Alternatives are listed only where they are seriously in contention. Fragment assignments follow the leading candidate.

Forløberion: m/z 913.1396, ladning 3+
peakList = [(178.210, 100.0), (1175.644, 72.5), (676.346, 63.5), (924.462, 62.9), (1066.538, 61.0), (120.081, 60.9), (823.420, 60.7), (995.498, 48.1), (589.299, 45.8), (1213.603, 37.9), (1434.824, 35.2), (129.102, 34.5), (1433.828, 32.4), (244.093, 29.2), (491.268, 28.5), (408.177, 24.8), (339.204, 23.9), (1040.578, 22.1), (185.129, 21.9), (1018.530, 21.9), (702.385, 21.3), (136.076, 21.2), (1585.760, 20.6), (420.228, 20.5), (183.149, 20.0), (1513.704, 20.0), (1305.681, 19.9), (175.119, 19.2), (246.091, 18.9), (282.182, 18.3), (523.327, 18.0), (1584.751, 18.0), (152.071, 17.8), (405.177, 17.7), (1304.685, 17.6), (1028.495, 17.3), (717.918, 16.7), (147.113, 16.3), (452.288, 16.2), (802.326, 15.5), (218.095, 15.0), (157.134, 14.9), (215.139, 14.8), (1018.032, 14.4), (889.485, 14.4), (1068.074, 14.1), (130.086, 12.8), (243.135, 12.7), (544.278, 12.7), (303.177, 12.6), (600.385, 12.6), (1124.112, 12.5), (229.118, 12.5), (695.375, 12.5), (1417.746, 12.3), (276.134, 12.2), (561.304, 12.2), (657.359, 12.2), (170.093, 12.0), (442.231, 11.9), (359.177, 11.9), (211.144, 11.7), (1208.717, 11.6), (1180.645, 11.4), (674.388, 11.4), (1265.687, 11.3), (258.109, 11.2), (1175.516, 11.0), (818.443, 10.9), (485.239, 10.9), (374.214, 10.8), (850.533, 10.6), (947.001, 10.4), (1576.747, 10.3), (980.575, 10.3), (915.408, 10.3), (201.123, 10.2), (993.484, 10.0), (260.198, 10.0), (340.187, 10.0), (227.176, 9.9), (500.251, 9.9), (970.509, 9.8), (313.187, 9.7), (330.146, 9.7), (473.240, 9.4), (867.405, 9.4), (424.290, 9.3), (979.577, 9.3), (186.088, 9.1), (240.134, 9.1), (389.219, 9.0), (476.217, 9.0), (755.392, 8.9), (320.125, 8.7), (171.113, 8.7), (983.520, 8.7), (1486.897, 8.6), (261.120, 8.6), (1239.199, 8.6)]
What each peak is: 147.113 [y1 +K], 260.198 [y2 +L], 420.228 [y3 +C[Carbamidomethyl]], 491.268 [y4 +A], 676.346 [y6 +GQ], 823.420 [y7 +F], 924.462 [y8 +T], 995.498 [y9 +A], 1066.538 [y10 +A], 1213.603 [y11 +F], 1513.704 [y14 +GDQ], 1584.751 [y15 +A], 185.129 [b2 +AL], 389.219 [b4 +FG], 589.299 [b6 +AE], 702.385 [b7 +I], 1040.578 [b11], 129.102 [y1-H2O], 130.086 [y1-NH3], 157.134 [a2], 561.304 [a6], 674.388 [a7], 244.093 [internal AGD], 258.109 [internal GAE], 276.134 [internal FGA], 282.182 [internal PIA], 313.187 [internal AGIA], 339.204 [internal PIAG], 340.187 [internal EIP], 405.177 [internal FGAE], 452.288 [internal PIAGI], 523.327 [internal PIAGIA], 120.081 [Imm-F], 1585.760 [y15+i]
Likeliest peptide: ALFGAEIPIAGIAGDQFAATFGQAC[Carbamidomethyl]LK (99%)
PTMs: carbamidomethylation on C25 | Chemical formula: C125H193N31O36S | Share of listed intensity explained: 47% | Bond coverage: 17 of 26 | Measured neutral mass: 2736.397 Da | Order not fixed by the main ion series: A1-L2, F3-G4, A5-E6, P8-G11, G14-Q16, G22-Q23

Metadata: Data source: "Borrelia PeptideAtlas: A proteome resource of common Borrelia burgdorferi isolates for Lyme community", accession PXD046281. The sample originates from Borreliella burgdorferi. Proteome resource for common Borrelia burgdorferi isolates, built from total proteome, secretome and membrane proteome datasets of laboratory and infective isolates grown under different conditions. These runs cover B31 in stationary phase, surface-biotinylated membrane proteome of B31-5A4, and a high pH fractionated total proteome of B31-5A4. Recorded for this sample: run type: fraction series; strain: B31-5A4; extract: total proteome, high pH reversed-phase fractionation; fraction: fraction 7.